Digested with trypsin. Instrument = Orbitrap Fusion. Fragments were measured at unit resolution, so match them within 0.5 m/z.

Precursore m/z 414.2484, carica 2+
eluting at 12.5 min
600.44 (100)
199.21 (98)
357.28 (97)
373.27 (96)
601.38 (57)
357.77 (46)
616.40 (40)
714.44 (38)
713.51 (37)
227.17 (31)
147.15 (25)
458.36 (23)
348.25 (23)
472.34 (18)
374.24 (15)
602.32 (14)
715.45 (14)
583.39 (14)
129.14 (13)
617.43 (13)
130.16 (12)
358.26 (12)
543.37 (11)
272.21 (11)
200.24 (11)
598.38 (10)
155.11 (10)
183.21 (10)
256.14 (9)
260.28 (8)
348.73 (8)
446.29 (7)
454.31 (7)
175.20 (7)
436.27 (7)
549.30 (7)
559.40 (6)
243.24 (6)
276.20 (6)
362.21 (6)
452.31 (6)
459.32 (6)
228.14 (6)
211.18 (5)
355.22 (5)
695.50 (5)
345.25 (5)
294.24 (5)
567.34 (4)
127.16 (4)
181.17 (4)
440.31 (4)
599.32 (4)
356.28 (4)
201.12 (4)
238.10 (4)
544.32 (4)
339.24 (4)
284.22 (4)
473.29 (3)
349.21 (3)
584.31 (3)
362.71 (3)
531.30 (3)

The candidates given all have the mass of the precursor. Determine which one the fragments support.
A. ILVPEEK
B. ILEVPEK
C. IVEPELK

Option: B; peptide: ILEVPEK.

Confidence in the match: almost certain
What each peak is:
- y1-H2O, 129.14
- y1, 147.15
- a2, 199.21
- b2, 227.17
- y2, 276.20
- y3-H2O, 355.22
- y6++, 357.77
- y3, 373.27
- y3 iso1, 374.24
- y4-H2O, 454.31
- y4, 472.34
- y4 iso1, 473.29
- y5-H2O, 583.39
- y5, 601.38
- y5 iso1, 602.32
- y6, 714.44
- y6 iso1, 715.45